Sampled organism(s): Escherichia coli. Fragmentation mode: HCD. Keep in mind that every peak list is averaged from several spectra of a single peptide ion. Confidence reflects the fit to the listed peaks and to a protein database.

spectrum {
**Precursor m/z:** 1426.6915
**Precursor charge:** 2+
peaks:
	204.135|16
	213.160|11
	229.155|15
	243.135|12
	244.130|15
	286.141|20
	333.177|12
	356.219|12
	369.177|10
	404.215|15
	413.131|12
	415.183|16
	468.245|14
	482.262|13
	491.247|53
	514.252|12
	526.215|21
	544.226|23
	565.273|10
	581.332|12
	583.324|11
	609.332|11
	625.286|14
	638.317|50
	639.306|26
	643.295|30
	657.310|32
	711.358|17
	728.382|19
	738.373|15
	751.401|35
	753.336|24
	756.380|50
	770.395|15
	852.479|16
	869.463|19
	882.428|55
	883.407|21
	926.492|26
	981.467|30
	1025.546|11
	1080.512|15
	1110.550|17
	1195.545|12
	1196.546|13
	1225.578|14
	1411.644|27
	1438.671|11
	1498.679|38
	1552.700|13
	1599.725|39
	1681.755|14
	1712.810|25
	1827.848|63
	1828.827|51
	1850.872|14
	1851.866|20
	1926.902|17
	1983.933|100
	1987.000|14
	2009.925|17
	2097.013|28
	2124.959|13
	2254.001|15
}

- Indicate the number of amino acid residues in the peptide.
  Residue count: 27.

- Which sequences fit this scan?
  LVEGDELIGVDLTSGEDEVMLFSAEGK
P(correct): 0.99

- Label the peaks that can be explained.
    204.14 y2
  333.18 y3
  404.22 y4
  491.25 y5
  638.32 y6
  751.40 y7
  1110.55 y10
  1225.58 y11
  1411.64 y13
  1498.68 y14
  1599.73 y15
  1712.81 y16
  1827.85 y17
  1926.90 y18
  1983.93 y19
  2097.01 y20
  213.16 b2
  514.25 b5
  643.30 b6
  756.38 b7
  869.46 b8
  926.49 b9
  1025.55 b10
  625.29 b6-H2O
  738.37 b7-H2O
  728.38 a7
  243.14 internal EL
  286.14 internal VEG
  356.22 internal ELI
  415.18 internal GDEL
  1828.83 y17 M+1

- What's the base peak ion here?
  The m/z 1983.933 peak is y19, meaning the last 19 residues (GVDLTSGEDEVMLFSAEGK), charge 1+.

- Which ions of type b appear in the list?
  b2, b5, b6, b7, b8, b9 and b10.

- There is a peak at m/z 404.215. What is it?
  Ion: y4. m/z: 404.215. Corresponds to the last 4 residues (AEGK), charge 1+.

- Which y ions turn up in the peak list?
  y2, y3, y4, y5, y6, y7, y10, y11, y13, y14, y15, y16, y17, y18, y19 and y20.